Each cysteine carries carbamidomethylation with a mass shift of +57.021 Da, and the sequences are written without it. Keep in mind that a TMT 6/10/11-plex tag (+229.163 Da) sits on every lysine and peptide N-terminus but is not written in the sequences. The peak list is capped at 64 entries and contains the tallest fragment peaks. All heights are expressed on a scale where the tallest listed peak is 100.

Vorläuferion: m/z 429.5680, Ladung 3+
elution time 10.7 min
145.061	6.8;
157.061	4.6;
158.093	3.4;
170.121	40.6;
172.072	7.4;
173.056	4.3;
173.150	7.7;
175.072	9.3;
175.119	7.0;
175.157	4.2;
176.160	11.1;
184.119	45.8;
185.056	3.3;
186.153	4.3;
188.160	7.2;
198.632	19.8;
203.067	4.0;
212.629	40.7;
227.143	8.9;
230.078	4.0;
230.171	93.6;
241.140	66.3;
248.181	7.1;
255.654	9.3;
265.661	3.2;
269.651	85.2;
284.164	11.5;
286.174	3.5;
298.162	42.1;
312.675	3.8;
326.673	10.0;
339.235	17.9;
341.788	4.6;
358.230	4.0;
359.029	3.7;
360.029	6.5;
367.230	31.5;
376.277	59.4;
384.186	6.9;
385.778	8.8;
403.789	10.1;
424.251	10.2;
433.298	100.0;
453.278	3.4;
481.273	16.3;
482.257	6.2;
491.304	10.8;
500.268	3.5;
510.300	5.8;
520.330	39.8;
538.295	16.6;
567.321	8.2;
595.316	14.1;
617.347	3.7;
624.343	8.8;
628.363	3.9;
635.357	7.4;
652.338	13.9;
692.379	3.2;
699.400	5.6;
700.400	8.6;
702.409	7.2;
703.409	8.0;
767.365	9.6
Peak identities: y2+ = 433.298 | tag ion = 230.171 | b4++ = 269.651 | b3++ = 241.140 | y1+ = 376.277 | b1++ = 184.119 | b5++ = 298.162 | b2++ = 212.629 | y3+ = 520.330 | b1+ = 367.230 | a1+ = 339.235 | b4+ = 538.295 | b3+ = 481.273 | b5+ = 595.316 | b6+ = 652.338 | b2+ = 424.251 | b6++ = 326.673 | b7+ = 767.365 | DS-CO internal = 175.072 | a6+ = 624.343 | a5+ = 567.321 | GGG internal = 172.072 | y4+ = 635.357 | b7++ = 384.186 | SG internal = 145.061 | a4+ = 510.300 | GD internal = 173.056 | DS internal = 203.067 | GGD internal = 230.078 | y4-H2O+ = 617.347 | a3+ = 453.278 | DS-H2O internal = 185.056 | y5+ = 692.379
Likeliest peptide: HGGGGGDSGK 99%
Modifications: only the fixed ones
Theoretical neutral mass: 1285.6781 Da
Error: +3.2 ppm
Share of listed intensity explained: 76%
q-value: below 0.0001
From protein: Voltage-gated potassium channel KCNC3 (Kcnc3, Q63959)
Position in protein: 82-91
Organism: Mus musculus
Precursor neutral mass: 1285.682 Da

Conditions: Sampled organism(s): Mus musculus. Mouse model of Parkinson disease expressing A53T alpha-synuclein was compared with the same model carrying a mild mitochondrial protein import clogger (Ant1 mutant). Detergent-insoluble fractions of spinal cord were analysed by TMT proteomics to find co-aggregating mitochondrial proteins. The sample: material: spinal cord, Triton X-100 insoluble fraction; extract: 0.5% Triton X-100 insoluble fraction. Proteolysis was carried out with trypsin. For these measurements the instrument was Orbitrap Fusion Lumos.